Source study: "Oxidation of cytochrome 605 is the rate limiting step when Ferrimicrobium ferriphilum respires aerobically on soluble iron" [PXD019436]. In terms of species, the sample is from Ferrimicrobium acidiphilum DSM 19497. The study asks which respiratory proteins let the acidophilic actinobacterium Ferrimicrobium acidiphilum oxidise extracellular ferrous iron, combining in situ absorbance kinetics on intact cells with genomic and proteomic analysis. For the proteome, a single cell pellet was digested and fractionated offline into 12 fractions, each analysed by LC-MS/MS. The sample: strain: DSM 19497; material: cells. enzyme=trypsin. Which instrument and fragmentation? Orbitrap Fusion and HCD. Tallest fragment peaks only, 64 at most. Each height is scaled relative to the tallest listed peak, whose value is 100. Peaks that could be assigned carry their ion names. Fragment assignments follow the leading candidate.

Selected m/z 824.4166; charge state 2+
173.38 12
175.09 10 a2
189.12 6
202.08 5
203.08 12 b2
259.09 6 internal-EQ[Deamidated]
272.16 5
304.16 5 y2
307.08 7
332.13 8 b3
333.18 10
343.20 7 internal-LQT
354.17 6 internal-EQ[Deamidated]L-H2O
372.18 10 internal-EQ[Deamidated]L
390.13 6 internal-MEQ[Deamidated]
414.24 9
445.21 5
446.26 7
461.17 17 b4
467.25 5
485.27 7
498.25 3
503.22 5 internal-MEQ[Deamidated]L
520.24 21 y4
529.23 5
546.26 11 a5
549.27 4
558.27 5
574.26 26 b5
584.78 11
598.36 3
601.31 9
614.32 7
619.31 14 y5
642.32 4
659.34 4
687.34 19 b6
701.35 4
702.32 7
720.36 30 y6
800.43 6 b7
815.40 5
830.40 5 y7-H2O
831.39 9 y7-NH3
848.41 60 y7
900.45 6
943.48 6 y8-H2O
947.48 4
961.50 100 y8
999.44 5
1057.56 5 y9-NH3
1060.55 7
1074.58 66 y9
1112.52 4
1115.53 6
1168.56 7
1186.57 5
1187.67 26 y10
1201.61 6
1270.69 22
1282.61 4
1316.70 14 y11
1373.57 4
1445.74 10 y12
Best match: AMEQ[Deamidated]LILQTVSEER
Assignment confidence: confident
Mods: deamidation on Q4
Calculated monoisotopic mass: 1646.8185 Da
Precursor error: +0.1 ppm
Intensity explained: 69%
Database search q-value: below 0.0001
Protein match: Acetophenone carboxylase delta subunit (apc4, A0A0D8FXP2)
Residues: 230-243
Organism: Ferrimicrobium acidiphilum
Precursor neutral mass: 1646.819 Da
Residues the ladder does not order: A1-M2, S11-E12, E13-R14